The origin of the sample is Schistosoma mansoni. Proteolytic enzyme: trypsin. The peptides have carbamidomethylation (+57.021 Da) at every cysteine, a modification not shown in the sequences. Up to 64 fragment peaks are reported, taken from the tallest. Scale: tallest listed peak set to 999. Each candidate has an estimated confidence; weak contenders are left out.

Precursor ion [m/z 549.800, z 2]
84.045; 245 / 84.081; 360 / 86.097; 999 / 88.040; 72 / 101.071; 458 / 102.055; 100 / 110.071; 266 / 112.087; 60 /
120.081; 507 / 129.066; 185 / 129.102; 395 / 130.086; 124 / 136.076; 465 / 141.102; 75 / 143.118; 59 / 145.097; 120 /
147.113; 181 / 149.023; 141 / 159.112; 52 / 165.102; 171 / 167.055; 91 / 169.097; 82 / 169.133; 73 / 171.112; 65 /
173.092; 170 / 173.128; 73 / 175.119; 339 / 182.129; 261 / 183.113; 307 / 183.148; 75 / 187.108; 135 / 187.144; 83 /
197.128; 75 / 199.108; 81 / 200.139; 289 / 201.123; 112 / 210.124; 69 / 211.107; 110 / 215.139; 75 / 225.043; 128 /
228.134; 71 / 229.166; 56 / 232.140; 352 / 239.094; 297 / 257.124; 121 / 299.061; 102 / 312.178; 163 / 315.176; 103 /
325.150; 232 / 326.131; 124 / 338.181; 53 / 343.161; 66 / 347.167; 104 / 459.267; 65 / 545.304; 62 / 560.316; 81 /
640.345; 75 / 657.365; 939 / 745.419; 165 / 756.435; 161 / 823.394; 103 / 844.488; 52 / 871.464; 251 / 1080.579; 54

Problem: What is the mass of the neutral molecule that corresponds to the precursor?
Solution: It comes to 1097.585 Da, via (m/z − 1.00728) × 2.

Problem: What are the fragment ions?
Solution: 84.045 imm. Q-NH3; 86.097 imm. L/I; 88.040 imm. D; 101.071 a1; 112.087 imm. R-NH3; 169.133 internal VP-CO; 171.112 internal PT-CO; 175.119 y1; 187.144 internal TL-CO; 197.128 internal VP; 199.108 internal PT; 200.139 a2; 210.124 b2-H2O; 211.107 b2-NH3; 215.139 internal TL; 228.134 b2; 232.140 y2; 325.150 b3-H2O; 326.131 b3-NH3; 343.161 b3; 459.267 y4; 560.316 y5; 640.345 y6-NH3; 657.365 y6; 756.435 y7; 871.464 y8

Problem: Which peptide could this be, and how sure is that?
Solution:
1. QVDVPTLNGR (firm)

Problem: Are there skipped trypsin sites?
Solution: It has none.

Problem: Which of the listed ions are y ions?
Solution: y1, y2, y4, y5, y6, y7 and y8.

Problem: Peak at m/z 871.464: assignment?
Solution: m/z 871.464 is due to y8, that is, the last 8 residues (DVPTLNGR), charge 1+.

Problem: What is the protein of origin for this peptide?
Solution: F-ATPase delta subunit (C4QJA1), residues 47 to 56.